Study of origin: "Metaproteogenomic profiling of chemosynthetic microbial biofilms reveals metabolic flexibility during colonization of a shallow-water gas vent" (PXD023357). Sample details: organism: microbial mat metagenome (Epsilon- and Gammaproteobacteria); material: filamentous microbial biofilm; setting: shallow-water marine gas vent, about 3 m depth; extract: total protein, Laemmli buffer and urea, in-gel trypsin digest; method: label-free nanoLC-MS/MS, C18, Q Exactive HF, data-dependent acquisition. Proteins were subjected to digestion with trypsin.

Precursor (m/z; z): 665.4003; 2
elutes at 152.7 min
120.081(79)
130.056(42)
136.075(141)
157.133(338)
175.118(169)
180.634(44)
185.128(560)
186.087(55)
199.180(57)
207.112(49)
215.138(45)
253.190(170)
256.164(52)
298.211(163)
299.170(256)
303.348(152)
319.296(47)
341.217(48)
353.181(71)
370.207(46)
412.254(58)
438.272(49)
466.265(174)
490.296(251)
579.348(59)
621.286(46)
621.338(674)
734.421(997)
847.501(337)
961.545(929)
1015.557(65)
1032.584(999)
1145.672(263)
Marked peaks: 157.133: a2, 175.118: y1, 185.128: b2, 186.087: internal-AN, 215.138: internal-TL, 256.164: internal-AIA, 298.211: b3, 299.170: internal-IAN, 341.217: internal-NLI, 370.207: internal-AIAN, 412.254: internal-IANL, 466.265: b5-NH3, 490.296: y4, 579.348: b6-NH3, 621.338: y5, 734.421: y6, 847.501: y7, 961.545: y8, 1015.557: y9-NH3, 1032.584: y9, 1145.672: y10
Leading candidate: LAIANLIMTTLR
ID confidence: 0.99
Modified residues: none; Chemical formula: C59H108N16O16S; Theoretical neutral mass: 1328.7850 Da; Mass error: +0.8 ppm; Backbone bonds with an ion: 8 of 11; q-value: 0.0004; Measured neutral mass: 1328.786 Da